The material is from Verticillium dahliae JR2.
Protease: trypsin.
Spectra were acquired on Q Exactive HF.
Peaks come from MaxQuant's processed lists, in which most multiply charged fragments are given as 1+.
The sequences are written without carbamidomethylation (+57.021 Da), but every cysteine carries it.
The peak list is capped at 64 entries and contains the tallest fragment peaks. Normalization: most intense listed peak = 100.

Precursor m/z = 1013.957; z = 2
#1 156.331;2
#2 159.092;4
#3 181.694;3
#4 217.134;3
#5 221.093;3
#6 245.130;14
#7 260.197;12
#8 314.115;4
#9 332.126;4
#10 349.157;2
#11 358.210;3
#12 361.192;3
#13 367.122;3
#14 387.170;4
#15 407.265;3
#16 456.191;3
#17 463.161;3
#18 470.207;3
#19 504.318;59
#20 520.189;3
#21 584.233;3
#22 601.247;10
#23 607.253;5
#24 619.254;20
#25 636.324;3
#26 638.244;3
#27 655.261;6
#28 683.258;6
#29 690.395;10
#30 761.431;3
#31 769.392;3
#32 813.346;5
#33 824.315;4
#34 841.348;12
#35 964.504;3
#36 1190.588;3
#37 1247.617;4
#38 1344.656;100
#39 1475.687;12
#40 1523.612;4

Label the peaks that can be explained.
1344.656 y12
504.318 y4
619.254 b6-CH4SO
245.130 internal PF
260.197 y2
1475.687 y13
690.395 y5
683.258 b6
655.261 a6
159.092 imm. W
314.115 internal PSM[Oxidation]-H2O
1247.617 y11
387.170 b4-H2O
332.126 internal PSM[Oxidation]
1523.612 b14
217.134 internal PF-CO
584.233 internal PGGNEE
358.210 internal PFI
761.431 y6
1190.588 y10
407.265 y3
221.093 b2

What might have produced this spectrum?
* YGPSM[Oxidation]MPGGNEEAWPFIK (0.90)
* YGPSMM[Oxidation]PGGNEEAWPFIK (0.05)
Positional isomers that this scan does not fully resolve.

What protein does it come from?
6-phosphogluconate dehydrogenase, decarboxylating (VDGE_04413, A0A444S3I9), residues 167 to 184 (other genes whose proteins hold it: 1).

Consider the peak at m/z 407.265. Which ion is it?
m/z 407.265: y3, the last 3 residues (FIK), charge 1+.

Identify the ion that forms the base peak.
Peak m/z 1344.656 -> y12: the last 12 residues (PGGNEEAWPFIK), charge 1+.